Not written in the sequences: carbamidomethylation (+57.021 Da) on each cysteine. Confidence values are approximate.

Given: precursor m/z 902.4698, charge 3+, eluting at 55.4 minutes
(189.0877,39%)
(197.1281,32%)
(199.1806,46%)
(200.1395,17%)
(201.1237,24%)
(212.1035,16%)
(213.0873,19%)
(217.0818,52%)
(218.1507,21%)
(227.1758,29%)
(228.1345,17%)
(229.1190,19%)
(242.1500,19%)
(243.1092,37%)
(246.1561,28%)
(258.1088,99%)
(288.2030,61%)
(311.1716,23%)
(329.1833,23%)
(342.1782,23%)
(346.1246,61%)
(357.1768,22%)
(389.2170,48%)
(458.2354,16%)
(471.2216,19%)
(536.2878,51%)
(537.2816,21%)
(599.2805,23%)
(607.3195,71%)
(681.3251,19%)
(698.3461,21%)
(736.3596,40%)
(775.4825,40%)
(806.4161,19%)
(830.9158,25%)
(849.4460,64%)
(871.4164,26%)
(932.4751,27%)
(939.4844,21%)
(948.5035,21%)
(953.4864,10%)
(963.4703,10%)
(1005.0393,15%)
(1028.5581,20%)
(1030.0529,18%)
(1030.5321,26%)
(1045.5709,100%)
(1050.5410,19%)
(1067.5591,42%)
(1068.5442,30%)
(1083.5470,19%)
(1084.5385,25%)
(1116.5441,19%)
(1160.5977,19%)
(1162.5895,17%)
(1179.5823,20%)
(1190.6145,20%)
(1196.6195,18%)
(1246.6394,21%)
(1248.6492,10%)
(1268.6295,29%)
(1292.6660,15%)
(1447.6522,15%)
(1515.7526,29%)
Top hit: no peptide assigned

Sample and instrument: organism=Homo sapiens. Experimental condition: material: in vitro kinase reaction (recombinant GST-HIF1a); treatment: kinase: PLK1 T210D (active). The digest was prepared with trypsin. These are HCD spectra acquired on Q Exactive.